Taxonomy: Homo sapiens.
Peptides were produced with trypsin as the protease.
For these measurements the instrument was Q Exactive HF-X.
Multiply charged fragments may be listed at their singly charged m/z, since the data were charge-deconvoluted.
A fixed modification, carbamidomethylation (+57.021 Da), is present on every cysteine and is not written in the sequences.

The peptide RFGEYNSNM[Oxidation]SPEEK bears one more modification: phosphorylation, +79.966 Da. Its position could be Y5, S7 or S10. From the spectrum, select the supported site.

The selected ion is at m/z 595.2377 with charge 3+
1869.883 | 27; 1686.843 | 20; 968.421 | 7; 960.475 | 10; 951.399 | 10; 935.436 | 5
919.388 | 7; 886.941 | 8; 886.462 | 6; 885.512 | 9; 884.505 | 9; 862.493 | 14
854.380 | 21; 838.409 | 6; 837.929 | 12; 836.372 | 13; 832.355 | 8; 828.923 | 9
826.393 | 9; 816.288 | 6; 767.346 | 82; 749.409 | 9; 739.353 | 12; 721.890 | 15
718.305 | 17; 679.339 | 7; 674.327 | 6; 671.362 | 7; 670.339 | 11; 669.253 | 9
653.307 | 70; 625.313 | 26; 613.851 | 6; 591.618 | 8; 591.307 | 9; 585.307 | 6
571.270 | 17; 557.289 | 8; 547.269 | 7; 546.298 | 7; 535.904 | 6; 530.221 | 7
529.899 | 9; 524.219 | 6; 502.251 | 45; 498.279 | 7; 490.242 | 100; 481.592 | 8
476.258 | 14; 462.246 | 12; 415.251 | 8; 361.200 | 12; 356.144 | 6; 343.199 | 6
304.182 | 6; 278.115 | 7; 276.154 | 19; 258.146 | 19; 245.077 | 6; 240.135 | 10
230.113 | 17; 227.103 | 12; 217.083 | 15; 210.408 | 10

Modification at S10 explains y5 at 669.253, b7 at 854.380 and b8 at 968.421; modification at S7 does not. There is a fit between b5 at 653.307, b6 at 767.346 and b7 at 854.380 and S10, and none between b5 at 653.307, b6 at 767.346 and b7 at 854.380 and Y5. Modification site S10, peptide RFGEYNSNM[Oxidation]S[Phospho]PEEK.

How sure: 0.99
Fragment ions:
* 490.242 = b4
* 767.346 = b6
* 653.307 = b5
* 502.251 = y4
* 625.313 = a5
* 854.380 = b7
* 276.154 = y2
* 258.146 = y2-H2O
* 718.305 = y6-H3PO4
* 571.270 = y5-H3PO4
* 836.372 = b7-H2O
* 361.200 = b3
* 462.246 = a4
* 227.103 = internal PE
* 739.353 = a6
* 951.399 = b8-NH3
* 669.253 = y5
* 832.355 = y7-H3PO4
* 968.421 = b8
* 919.388 = y8-H3PO4
* 278.115 = internal YN
* 356.144 = internal PEE
* 304.182 = b2
* 816.288 = y6